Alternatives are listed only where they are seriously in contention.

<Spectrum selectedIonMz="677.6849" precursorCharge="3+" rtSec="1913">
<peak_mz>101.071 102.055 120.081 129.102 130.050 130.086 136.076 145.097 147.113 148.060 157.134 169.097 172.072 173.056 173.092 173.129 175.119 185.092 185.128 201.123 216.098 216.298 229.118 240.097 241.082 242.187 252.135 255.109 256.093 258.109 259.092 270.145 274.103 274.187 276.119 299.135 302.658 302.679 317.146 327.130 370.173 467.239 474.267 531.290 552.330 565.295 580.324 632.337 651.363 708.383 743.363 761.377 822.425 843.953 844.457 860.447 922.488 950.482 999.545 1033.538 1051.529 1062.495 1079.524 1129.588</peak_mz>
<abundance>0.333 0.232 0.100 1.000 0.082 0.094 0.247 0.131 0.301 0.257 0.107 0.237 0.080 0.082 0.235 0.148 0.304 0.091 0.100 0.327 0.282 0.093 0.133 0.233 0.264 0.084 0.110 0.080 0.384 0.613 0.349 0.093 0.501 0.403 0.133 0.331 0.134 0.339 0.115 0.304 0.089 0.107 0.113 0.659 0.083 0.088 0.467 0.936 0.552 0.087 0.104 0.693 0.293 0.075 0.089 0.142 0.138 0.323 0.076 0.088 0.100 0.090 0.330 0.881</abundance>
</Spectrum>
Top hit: GDTATNTLKPATVETGAEVR, probability 99%
Modified residues: none; Molecular formula: C84H143N25O33; Calculated monoisotopic mass: 2030.0280 Da; Precursor error: +2.4 ppm; Explained intensity: 47%; Cleavages seen: 11 of 19; Residues the ladder does not order: G1-D2, T5-K9, P10-T12, A17-E18
Fragment matches: 102.06 -> immonium E; 173.06 -> b2; 175.12 -> y1; 240.10 -> int. GAE-H2O; 252.14 -> int. PAT-H2O; 256.09 -> b3-H2O; 258.11 -> int. GAE; 270.15 -> int. PAT; 274.10 -> b3; 274.19 -> y2; 299.14 -> int. TNT-H2O; 317.15 -> int. TNT; 327.13 -> b4-H2O; 474.27 -> y4; 531.29 -> y5; 565.30 -> y11²⁺; 632.34 -> y6; 743.36 -> y7-H2O; 761.38 -> y7; 843.95 -> y16²⁺; 844.46 -> y16²⁺ iso1; 860.45 -> y8; 1129.59 -> y11

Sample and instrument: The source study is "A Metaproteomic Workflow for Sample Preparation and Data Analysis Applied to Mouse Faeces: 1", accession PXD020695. Sample conditions: organism: mouse gut metagenome; material: faeces. The protein sample was treated with trypsin for digestion. Fragmentation was carried out by HCD, with Q Exactive HF as the instrument.